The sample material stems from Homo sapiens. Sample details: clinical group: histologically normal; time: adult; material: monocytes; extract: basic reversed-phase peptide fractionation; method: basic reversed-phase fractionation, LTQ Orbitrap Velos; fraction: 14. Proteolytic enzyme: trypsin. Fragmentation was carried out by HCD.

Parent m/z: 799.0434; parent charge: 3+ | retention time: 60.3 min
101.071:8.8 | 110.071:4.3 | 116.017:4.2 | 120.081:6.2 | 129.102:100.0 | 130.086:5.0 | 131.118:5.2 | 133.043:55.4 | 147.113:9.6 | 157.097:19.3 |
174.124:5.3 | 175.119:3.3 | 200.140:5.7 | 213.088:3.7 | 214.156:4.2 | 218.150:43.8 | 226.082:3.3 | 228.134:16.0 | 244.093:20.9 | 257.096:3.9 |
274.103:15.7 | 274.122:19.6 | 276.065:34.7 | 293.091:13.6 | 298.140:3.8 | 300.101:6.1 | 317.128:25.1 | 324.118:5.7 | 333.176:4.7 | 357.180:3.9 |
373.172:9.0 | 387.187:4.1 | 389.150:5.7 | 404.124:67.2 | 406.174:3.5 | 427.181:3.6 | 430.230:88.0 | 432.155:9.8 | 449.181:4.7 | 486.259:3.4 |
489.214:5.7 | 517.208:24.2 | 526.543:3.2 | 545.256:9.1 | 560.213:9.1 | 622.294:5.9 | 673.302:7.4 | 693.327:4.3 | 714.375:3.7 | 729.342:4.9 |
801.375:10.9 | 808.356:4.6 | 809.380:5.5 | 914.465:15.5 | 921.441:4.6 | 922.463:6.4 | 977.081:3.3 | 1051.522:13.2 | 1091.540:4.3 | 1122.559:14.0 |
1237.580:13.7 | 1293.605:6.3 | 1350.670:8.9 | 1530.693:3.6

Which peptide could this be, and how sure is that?
(+43.01)-IC(+57.02)DQISDAVLDAHLQQDPDAK (prob. 0.99)

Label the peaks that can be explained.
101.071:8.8 [immonium Q] | 110.071:4.3 [immonium H] | 116.017:4.2 [none] | 120.081:6.2 [none] | 129.102:100.0 [a1] | 130.086:5.0 [y1-NH3] | 131.118:5.2 [none] | 133.043:55.4 [immonium C(cam)] | 147.113:9.6 [y1] | 157.097:19.3 [b1] |
174.124:5.3 [none] | 175.119:3.3 [none] | 200.140:5.7 [y2-H2O] | 213.088:3.7 [int(DP)] | 214.156:4.2 [none] | 218.150:43.8 [y2] | 226.082:3.3 [none] | 228.134:16.0 [none] | 244.093:20.9 [int(DQ)] | 257.096:3.9 [none] |
274.103:15.7 [int(SDA)] | 274.122:19.6 [none] | 276.065:34.7 [int(C(+57.02)D)] | 293.091:13.6 [none] | 298.140:3.8 [none] | 300.101:6.1 [none] | 317.128:25.1 [b2] | 324.118:5.7 [none] | 333.176:4.7 [y3] | 357.180:3.9 [int(DQI)] |
373.172:9.0 [int(SDAV)] | 387.187:4.1 [int(ISDA)] | 389.150:5.7 [none] | 404.124:67.2 [int(C(+57.02)DQ)] | 406.174:3.5 [none] | 427.181:3.6 [none] | 430.230:88.0 [y4] | 432.155:9.8 [b3] | 449.181:4.7 [none] | 486.259:3.4 [none] |
489.214:5.7 [none] | 517.208:24.2 [int(C(+57.02)DQI)] | 526.543:3.2 [none] | 545.256:9.1 [y5] | 560.213:9.1 [b4] | 622.294:5.9 [none] | 673.302:7.4 [b5] | 693.327:4.3 [none] | 714.375:3.7 [none] | 729.342:4.9 [none] |
801.375:10.9 [y7] | 808.356:4.6 [none] | 809.380:5.5 [none] | 914.465:15.5 [y8] | 921.441:4.6 [none] | 922.463:6.4 [none] | 977.081:3.3 [none] | 1051.522:13.2 [y9] | 1091.540:4.3 [none] | 1122.559:14.0 [y10] |
1237.580:13.7 [y11] | 1293.605:6.3 [none] | 1350.670:8.9 [y12] | 1530.693:3.6 [none]

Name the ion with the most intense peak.
m/z 129.102 is due to a1, that is, the first residue (I), charge 1+, minus CO.

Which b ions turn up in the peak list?
b1, b2, b3, b4 and b5.